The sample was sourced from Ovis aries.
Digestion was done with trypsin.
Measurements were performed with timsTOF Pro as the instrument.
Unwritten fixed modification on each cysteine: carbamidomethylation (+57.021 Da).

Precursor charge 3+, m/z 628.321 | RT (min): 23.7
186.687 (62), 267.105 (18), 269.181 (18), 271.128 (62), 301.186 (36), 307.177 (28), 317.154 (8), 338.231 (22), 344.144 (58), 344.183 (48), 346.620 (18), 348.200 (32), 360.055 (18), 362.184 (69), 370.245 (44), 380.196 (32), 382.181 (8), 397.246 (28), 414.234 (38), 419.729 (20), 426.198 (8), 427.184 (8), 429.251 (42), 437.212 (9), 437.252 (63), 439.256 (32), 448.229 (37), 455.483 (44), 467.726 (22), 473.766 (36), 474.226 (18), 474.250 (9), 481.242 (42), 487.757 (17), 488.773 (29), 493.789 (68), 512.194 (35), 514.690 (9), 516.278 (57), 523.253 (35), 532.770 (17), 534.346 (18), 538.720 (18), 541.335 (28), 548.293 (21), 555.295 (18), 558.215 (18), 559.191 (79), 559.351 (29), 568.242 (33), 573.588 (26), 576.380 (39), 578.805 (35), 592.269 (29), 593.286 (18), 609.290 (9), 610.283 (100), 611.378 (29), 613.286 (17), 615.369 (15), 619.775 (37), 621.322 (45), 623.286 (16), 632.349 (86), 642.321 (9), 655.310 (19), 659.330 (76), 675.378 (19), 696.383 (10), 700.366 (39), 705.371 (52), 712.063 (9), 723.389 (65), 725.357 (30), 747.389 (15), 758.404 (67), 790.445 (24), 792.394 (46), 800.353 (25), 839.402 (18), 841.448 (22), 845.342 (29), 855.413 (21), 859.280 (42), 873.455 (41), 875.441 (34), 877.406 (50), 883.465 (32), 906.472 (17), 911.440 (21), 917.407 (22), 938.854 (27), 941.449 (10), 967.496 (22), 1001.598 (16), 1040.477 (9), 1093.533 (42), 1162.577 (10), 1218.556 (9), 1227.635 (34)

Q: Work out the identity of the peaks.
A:
- 301.186: y3 +PGK
- 429.251: y4 +Q
- 659.330: y6 +ET
- 758.404: y7 +V
- 437.212: y8^2 +D
- 873.455: y16^2
- 267.105: b2 +HE
- 380.196: b3 +L
- 481.242: b4 +T
- 610.283: b5 +E
- 362.184: b6^2 +I
- 911.440: b8 +ST
- 642.321: y6-NH3
- 855.413: y8-H2O
- 592.269: b5-H2O
- 792.394: b7-H2O
- 344.144: internal-DVE
- 344.183: internal-ELT

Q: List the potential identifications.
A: HELTEISTVDVETQPGK (prob. 99%)

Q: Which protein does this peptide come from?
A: PDZ domain-containing protein (JEQ12_011133, A0A835ZU67), residues 232 to 248; the same sequence is also encoded elsewhere (other genes: 1).

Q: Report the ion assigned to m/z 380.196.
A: m/z 380.196 represents b3, namely the first 3 residues (HEL), charge 1+.

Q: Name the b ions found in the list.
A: b2, b3, b4, b5, b6 and b8.

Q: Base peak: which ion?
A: The identity of the m/z 610.283 peak is b5: the first 5 residues (HELTE), charge 1+.